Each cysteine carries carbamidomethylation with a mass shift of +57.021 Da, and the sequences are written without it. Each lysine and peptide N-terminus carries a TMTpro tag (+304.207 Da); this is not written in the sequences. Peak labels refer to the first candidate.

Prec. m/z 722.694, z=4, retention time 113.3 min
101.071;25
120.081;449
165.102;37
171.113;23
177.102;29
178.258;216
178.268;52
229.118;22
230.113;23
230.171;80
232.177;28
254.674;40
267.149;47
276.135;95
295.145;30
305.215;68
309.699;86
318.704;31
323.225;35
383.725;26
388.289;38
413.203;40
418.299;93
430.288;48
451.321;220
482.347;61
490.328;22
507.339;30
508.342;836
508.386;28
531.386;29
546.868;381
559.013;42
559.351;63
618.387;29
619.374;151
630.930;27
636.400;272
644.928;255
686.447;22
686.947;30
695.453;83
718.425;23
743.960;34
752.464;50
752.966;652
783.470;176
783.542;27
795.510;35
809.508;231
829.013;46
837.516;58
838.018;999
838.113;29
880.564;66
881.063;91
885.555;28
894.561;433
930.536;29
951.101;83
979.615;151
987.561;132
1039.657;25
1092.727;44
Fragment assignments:
101.071  imm(Q)
120.081  imm(F)
171.113  int IG
229.118  int DI
254.674  y2^2
267.149  int FF-CO
276.135  int FQ
295.145  int FF
305.215  intact tag
318.704  y3^2
383.725  y4-NH3^2
413.203  int PVTD
418.299  b1
451.321  y1
482.347  b3^2
490.328  y2-H2O
508.342  y2
531.386  b2
546.868  b4^2
618.387  y3-H2O
619.374  y3-NH3
636.400  y3
644.928  b6^2
686.447  b7-H2O^2
686.947  b7-H2O^2 13C
695.453  b7^2
743.960  b8-H2O^2
752.966  b8^2
783.470  y4
809.508  b9^2
829.013  b10-H2O^2
838.018  b10^2
885.555  b11-H2O^2
894.561  b11^2
930.536  y5
951.101  b12^2
979.615  b13^2
987.561  y6
1092.727  b4
Shortlist:
- ILKEPVTDIGLLGFFQGK, probability 99%
PTMs: only the fixed ones | Theoretical neutral mass: 2886.7404 Da | Matched intensity: 84% | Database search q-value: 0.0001 | Protein: Isochorismatase domain-containing protein 2B (Isoc2b, Q9DCC7) | Measured neutral mass: 2886.747 Da | Residues whose order the peaks leave open: P5-V6

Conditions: The sample derives from Mus musculus. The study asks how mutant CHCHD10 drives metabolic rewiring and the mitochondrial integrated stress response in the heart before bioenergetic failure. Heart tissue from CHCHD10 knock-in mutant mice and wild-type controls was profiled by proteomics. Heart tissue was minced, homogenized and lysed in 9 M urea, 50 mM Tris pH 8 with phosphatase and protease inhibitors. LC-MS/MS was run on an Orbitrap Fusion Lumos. Recorded for this sample: material: heart. Proteins were cut into peptides with trypsin. Tandem mass spectra were obtained on Orbitrap Fusion Lumos by means of HCD fragmentation.